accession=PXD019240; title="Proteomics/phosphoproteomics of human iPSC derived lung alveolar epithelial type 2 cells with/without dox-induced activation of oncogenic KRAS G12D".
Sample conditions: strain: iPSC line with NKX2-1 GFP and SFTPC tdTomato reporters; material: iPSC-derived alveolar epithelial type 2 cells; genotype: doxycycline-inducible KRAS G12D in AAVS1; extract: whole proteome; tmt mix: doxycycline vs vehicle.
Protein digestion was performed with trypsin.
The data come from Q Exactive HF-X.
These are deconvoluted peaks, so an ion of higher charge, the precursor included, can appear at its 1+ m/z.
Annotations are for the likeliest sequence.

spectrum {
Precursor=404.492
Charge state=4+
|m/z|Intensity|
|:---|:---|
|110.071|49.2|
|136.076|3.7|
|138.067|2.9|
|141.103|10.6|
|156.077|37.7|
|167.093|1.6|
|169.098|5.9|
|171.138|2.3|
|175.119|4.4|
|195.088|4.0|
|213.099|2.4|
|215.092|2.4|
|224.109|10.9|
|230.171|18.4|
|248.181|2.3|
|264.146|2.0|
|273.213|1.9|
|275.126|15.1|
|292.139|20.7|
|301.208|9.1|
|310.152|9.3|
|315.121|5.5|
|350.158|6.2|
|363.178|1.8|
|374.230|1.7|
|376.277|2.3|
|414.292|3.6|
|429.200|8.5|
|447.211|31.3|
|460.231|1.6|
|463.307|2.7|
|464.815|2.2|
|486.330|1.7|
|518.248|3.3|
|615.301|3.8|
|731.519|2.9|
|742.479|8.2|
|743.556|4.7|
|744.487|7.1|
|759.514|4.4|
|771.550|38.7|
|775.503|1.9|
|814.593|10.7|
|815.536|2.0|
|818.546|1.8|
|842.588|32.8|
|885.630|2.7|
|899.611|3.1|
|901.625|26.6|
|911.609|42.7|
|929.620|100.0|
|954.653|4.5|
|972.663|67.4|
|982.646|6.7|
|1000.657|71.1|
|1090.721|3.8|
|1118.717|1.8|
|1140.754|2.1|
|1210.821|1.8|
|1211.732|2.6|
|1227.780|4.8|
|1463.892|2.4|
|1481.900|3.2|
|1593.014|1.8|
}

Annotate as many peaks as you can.
110.071 [immonium H], 138.067 [y1-H2O], 141.103 [int AP-CO], 156.077 [y1], 167.093 [int GH-CO], 169.098 [int AP], 195.088 [int GH], 224.109 [y4^2], 230.171 [intact tag], 273.213 [a1], 275.126 [y2-H2O], 292.139 [int PGH], 301.208 [b1], 350.158 [y3], 363.178 [int APGH], 414.292 [b2], 429.200 [y4-H2O], 447.211 [y4], 460.231 [int PAPGH], 518.248 [y5], 615.301 [y6], 743.556 [a3], 771.550 [b3], 814.593 [a4], 842.588 [b4], 901.625 [a5], 911.609 [b5-H2O], 929.620 [b5], 972.663 [a6], 982.646 [b6-H2O], 1000.657 [b6]

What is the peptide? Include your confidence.
[+229.1629]-ALK[+229.1629]ASAPAPGHH
Confidence in the match: firm
Lower-ranked matches: none close

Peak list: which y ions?
y1, y3, y4, y5 and y6.

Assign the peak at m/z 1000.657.
m/z 1000.657 is b6: the first 6 residues (ALKASA), charge 1+.

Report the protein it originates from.
ATP synthase F(0) complex subunit j, mitochondrial (ATP5MJ, P56378), residues 47 to 58.

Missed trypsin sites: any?
Cleavage was missed after K3, for a total of 1.